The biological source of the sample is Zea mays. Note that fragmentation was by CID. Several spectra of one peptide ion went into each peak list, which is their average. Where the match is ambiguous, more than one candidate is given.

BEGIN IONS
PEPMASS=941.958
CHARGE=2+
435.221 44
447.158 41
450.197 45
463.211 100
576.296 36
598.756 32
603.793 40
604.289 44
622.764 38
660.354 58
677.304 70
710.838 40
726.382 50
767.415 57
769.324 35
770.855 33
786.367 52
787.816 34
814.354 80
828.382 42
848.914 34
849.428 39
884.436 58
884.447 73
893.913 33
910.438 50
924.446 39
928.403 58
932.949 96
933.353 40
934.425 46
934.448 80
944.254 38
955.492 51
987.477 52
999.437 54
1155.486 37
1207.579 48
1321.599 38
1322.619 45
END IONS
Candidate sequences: {"GEYIVDHNAGTGTVFFR": "99%"}
PTMs: none
Formula: C85H123N23O26
Matched intensity: 53%
Bonds covered: 8 of 16
Order taken from the database: G1-E2, Y3-I4, G10-T11, G12-R17
Annotated peaks:
- 435.221: a4
- 463.211: b4
- 598.756: b12-H2O 2+
- 603.793: y11 2+
- 604.289: y11 2+ 13C
- 677.304: b6
- 710.838: y13 2+
- 726.382: y6
- 786.367: a7
- 814.354: b7
- 848.914: y15 2+
- 849.428: y15 2+ 13C
- 884.447: y8
- 928.403: b8
- 932.949: prec-H2O 2+
- 955.492: y9
- 999.437: b9
- 1321.599: y12
- 1322.619: y12 13C